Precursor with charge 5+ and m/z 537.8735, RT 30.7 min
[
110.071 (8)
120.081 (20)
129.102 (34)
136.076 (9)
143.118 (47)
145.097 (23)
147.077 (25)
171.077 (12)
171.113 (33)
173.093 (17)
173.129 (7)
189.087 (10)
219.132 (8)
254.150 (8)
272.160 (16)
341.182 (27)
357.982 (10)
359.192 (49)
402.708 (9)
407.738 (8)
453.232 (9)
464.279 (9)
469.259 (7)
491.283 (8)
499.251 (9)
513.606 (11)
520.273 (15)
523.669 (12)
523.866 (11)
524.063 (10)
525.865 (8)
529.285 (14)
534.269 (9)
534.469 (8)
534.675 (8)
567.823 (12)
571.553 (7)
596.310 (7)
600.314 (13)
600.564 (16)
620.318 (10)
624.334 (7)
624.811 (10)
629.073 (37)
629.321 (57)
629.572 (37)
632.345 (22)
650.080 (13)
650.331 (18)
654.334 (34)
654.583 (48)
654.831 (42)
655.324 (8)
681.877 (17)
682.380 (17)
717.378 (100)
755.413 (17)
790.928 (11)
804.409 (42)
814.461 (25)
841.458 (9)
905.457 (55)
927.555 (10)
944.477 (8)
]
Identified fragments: 147.077 [y1+ +Q] | 567.823 [y9++] | 632.345 [y10++ +E] | 681.877 [y11++ +V] | 755.413 [y12++ +F] | 790.928 [y13++ +A] | 841.458 [y14++ +T] | 523.669 [y22^5] | 173.093 [b2+ +AT] | 145.097 [a2+] | 534.269 [p-H2O^5] | 534.469 [p-NH3^5] | 120.081 [F immonium] | 523.866 [y22^5 iso1] | 524.063 [y22^5 iso2] | 682.380 [y11++ iso1]
Sequences that fit:
1. ATDDRKEGMTAFVEKRKANFKDQ - 90%
Precursor mass error: -1.1 ppm; Explained intensity: 19%; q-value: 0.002; Source protein: Enoyl-CoA hydratase, mitochondrial (ECHS1, P30084); Residues: 268-290; Protein's organism: Homo sapiens
Probably co-isolated: GITSPEGSKSI (2+), giving 171.113 [b2+] | 219.132 [y2+] | 272.160 [b3+] | 359.192 [b4+] | 491.283 [y5+] | 717.378 [y7+] | 804.409 [y8+] | 905.457 [y9+]

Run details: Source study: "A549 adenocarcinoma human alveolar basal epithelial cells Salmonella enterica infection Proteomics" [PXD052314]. Organisms in this study: Escherichia coli and Homo sapiens. The sample: strain: A549; material: cells. These are peptides measured without any protease digest. Tandem mass spectra were obtained on Orbitrap Exploris 480 by means of HCD fragmentation.